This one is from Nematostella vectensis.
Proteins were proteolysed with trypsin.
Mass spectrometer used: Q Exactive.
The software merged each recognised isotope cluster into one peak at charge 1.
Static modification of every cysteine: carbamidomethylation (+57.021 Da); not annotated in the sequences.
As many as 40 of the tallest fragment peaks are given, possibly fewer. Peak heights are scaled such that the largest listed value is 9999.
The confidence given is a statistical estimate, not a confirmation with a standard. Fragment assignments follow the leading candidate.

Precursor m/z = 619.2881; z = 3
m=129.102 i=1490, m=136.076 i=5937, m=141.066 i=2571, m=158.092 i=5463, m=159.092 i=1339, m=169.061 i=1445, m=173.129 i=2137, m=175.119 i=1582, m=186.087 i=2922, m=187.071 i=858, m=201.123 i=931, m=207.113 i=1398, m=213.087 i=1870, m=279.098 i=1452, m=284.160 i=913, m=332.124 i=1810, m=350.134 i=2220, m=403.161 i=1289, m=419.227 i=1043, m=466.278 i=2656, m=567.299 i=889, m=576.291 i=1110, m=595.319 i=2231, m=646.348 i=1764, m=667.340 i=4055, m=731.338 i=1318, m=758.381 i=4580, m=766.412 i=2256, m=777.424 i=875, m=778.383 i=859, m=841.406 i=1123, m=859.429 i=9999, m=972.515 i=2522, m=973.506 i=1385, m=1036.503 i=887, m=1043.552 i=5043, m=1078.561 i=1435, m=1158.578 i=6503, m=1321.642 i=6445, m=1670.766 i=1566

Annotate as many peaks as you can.
y1-H2O = 129.10, Imm-Y = 136.08, a2 = 158.09, b2-NH3 = 169.06, b2 = 186.09, int(AD) = 187.07, int(YD) = 279.10, int(DSF-H2O) = 332.12, int(DSF) = 350.13, y3 = 466.28, y4 = 595.32, y5 = 758.38, y6 = 859.43, y7 = 972.52, y8 = 1043.55, y9 = 1158.58, y10 = 1321.64, y13 = 1670.77

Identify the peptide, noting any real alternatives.
NADSFYDALTYEYRK 0.99

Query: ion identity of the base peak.
That's y6 at m/z 859.429, in other words the last 6 residues (TYEYRK), charge 1+.